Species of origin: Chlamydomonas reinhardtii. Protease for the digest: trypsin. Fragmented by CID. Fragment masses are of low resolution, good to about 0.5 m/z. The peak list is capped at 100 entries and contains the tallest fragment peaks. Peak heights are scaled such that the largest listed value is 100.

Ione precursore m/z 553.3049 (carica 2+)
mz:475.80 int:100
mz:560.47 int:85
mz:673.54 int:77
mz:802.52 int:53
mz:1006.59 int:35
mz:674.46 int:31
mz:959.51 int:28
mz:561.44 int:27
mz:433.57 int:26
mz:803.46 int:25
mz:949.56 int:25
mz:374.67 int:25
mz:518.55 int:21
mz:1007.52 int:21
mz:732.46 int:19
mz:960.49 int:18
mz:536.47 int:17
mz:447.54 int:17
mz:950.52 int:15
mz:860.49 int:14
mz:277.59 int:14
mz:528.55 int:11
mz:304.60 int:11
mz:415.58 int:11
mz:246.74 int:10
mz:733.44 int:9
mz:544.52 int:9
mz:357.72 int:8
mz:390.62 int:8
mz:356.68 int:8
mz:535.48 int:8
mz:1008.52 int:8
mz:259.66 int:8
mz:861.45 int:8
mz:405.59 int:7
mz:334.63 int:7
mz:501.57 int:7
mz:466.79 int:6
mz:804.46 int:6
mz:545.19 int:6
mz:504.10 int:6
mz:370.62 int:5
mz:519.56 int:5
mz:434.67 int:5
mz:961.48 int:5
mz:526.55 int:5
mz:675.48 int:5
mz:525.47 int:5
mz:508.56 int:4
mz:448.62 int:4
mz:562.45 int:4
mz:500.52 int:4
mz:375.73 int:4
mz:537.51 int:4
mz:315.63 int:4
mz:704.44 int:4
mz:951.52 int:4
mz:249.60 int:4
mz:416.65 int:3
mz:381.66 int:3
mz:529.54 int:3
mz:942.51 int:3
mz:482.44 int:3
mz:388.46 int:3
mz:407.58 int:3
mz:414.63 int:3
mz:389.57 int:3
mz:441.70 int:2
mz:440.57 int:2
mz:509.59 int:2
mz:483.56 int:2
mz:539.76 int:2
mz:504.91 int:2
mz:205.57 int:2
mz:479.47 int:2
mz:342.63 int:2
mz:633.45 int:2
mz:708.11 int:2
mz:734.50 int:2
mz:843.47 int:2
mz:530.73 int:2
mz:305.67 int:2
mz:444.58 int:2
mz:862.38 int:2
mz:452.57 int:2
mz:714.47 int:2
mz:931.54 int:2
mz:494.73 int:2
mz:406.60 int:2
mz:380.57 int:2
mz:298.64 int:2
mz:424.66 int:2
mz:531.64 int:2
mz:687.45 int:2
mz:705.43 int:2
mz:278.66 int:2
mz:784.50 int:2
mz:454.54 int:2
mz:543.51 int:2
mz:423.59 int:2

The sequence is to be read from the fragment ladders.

The precursor ion at m/z 553.3049 carries charge 2+, so its neutral mass is 1104.595 Da.

y ladder as read from the C-terminus, with water plus a proton (19.018) as the base:
y(n) 560.47: +541.45 = residues left unassigned
y(n) 673.54: +113.07 = L/I
y(n) 802.52: +128.98 = E
y(n) 949.56: +147.04 = F
y(n) 1006.59: +57.03 = G
MH+ minus the last y ion: 99.01 = V

In the b series, reading runs from the N-terminus and begins at a proton (1.007):
b(n) 732.46: +731.45 = residues left unassigned
b(n) 860.49: +128.03 = K/Q
b(n) 959.51: +99.02 = V
From the end of the b ladder to the whole peptide (MH+, less water): 128.08 = K/Q

Given the precursor mass, the b ion at 732.46 and the y ion at 560.47 break bonds that are 186.32 apart: W

Answer: the peptide is VGFELWQVK, with calculated mass 1104.597 Da. The ladders do not distinguish L from I or K from Q.

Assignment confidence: 0.99
Identified fragments: precursor-H2O 2+ at 544.52; y4 at 560.47; y4 M+1 at 561.44; y5 at 673.54; y5 M+1 at 674.46; b6 at 732.46; b6 M+1 at 733.44; y6 at 802.52; y6 M+1 at 803.46; b7-NH3 at 843.47; b7 at 860.49; b7 M+1 at 861.45; b8-NH3 at 942.51; y7 at 949.56; y7 M+1 at 950.52; b8 at 959.51; b8 M+1 at 960.49; y8 at 1006.59; y8 M+1 at 1007.52